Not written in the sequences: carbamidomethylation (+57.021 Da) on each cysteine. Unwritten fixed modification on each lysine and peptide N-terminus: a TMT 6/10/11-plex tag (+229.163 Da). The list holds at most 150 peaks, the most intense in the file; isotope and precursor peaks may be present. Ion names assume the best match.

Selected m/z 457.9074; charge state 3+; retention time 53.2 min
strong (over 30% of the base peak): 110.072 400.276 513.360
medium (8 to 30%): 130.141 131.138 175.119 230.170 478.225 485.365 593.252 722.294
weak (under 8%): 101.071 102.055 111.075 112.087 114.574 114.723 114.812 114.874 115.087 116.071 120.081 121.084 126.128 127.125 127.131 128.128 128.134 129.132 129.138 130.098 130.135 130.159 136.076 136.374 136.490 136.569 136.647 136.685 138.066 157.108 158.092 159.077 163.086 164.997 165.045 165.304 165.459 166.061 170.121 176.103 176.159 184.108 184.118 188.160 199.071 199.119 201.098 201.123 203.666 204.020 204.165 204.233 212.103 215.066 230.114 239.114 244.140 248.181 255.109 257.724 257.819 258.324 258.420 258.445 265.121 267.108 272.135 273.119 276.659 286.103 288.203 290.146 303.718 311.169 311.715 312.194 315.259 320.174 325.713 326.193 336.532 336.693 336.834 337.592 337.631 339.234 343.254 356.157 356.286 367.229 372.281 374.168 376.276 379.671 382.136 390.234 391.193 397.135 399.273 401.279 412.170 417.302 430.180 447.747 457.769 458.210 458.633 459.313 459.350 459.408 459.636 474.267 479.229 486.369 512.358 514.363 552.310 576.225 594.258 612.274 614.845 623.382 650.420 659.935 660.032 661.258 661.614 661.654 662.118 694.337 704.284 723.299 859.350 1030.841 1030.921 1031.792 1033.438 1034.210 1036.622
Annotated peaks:
175.119 → y1
290.146 → y2
391.193 → y3
478.225 → y4
593.252 → y5
722.294 → y6
859.350 → y7
430.180 → y7^2
343.254 → b1
400.276 → b2
513.360 → b3
650.420 → b4
325.713 → b4^2
390.234 → b5^2
447.747 → b6^2
157.108 → y1-H2O
158.092 → y1-NH3
272.135 → y2-H2O
273.119 → y2-NH3
374.168 → y3-NH3
576.225 → y5-NH3
704.284 → y6-H2O
315.259 → a1
372.281 → a2
485.365 → a3
239.114 → int(HE-CO)
267.108 → int(HE)
382.136 → int(HED)
102.055 → imm E
110.072 → imm H
112.087 → imm R-NH3
230.170 → tag ion
126.128 → reporter ion
127.125 → reporter ion
127.131 → reporter ion
128.128 → reporter ion
128.134 → reporter ion
129.132 → reporter ion
129.138 → reporter ion
130.135 → reporter ion
130.141 → reporter ion
131.138 → reporter ion
111.075 → imm H M+1
401.279 → b2 M+1
479.229 → y4 M+1
486.369 → a3 M+1
514.363 → b3 M+1
594.258 → y5 M+1
723.299 → y6 M+1
Candidates:
1. LGIHEDSTN[+0.9840]R, very high, 99%
Mods: deamidation on N9
Molecular formula: C54[13C]4H95N16[15N]O21
Theoretical neutral mass: 1370.6993 Da
Error: +0.8 ppm
Intensity explained: 75%
Backbone bonds with an ion: 9 of 9
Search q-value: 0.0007
Protein's organism: Mus musculus
Measured neutral mass: 1370.700 Da
Residues whose order the peaks leave open: none

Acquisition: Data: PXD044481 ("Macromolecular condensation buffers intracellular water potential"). This one is from Mus musculus. Experimental condition: material: primary lung fibroblasts; tmt channels: control, hypoosmotic, hyperosmotic, low temperature, high temperature (duplicates) mixed in one run. Proteins were cut into peptides with trypsin. Setup: Q Exactive, HCD.